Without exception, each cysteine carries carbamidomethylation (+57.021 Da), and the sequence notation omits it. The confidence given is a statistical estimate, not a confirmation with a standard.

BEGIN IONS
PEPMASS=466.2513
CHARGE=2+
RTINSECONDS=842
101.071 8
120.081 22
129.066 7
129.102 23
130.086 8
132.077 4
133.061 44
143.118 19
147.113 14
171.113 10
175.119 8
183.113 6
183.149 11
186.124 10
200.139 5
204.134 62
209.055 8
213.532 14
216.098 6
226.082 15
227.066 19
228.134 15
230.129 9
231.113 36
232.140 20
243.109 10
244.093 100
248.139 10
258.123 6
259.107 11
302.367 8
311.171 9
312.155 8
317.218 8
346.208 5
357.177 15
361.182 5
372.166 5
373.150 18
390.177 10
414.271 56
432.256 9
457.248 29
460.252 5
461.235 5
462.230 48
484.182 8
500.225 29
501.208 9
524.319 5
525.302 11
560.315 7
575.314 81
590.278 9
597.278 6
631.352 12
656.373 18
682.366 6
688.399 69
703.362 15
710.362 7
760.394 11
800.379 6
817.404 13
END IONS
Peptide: QFNQPIGK (fairly confident)
Modifications: none
Theoretical neutral mass: 930.4923 Da
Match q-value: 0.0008
Identified fragments: 147.11 (y(1)) | 204.13 (y(2)) | 317.22 (y(3)) | 414.27 (y(4)) | 656.37 (y(6)) | 390.18 (b(3)) | 129.10 (y(1)-H2O) | 130.09 (y(1)-NH3) | 186.12 (y(2)-H2O) | 525.30 (y(5)-NH3) | 258.12 (b(2)-H2O) | 259.11 (b(2)-NH3) | 372.17 (b(3)-H2O) | 373.15 (b(3)-NH3) | 500.23 (b(4)-H2O) | 501.21 (b(4)-NH3) | 597.28 (b(5)-H2O) | 710.36 (b(6)-H2O) | 101.07 (a(1)) | 248.14 (a(2)) | 457.25 (prec-H2O++) | 120.08 (immonium F)

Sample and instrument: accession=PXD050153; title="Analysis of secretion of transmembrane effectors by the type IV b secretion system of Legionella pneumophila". The biological source of the sample is Legionella pneumophila. The protein sample was treated with trypsin for digestion. Note that the data were acquired on Q Exactive with HCD fragmentation.